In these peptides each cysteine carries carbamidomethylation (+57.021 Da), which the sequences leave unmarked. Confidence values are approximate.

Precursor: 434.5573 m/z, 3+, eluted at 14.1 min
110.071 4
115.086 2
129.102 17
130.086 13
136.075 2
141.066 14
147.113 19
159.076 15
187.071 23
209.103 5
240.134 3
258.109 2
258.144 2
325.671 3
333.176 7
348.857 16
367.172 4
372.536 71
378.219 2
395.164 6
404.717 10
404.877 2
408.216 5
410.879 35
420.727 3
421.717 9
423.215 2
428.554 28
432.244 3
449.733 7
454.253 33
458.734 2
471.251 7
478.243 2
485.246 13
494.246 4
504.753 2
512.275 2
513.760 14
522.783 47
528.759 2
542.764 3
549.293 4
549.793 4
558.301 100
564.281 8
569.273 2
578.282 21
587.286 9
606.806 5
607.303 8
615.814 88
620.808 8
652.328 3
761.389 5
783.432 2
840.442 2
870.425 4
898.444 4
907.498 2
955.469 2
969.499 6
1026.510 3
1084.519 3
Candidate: ADAHVRGYVGEK
ID confidence: confident
Close rivals: -
Theoretical neutral mass: 1300.6524 Da
Precursor error: -1.8 ppm
Explained intensity: 84%
Order not fixed by the main ion series: G7-Y8
Identified fragments:
147.113  y1
333.176  y3
432.244  y4
652.328  y6
404.717  y7^2+
907.498  y8
454.253  y8^2+
522.783  y9^2+
348.857  y9^3+
558.301  y10^2+
372.536  y10^3+
615.814  y11^2+
410.879  y11^3+
187.071  b2
258.109  b3
395.164  b4
325.671  b6^2+
870.425  b8
485.246  b9^2+
1026.510  b10
513.760  b10^2+
578.282  b11^2+
129.102  y1-H2O
130.086  y1-NH3
258.144  y2-H2O
549.293  y10-H2O^2+
549.793  y10-NH3^2+
606.806  y11-H2O^2+
607.303  y11-NH3^2+
504.753  b10-H2O^2+
569.273  b11-H2O^2+
159.076  a2
367.172  a4
428.554  prec-H2O^3+
209.103  internal-AH
110.071  immonium H
136.075  immonium Y

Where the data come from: Sample details: run type: standard. Fragmented using HCD. These are synthetic peptides, not a digest.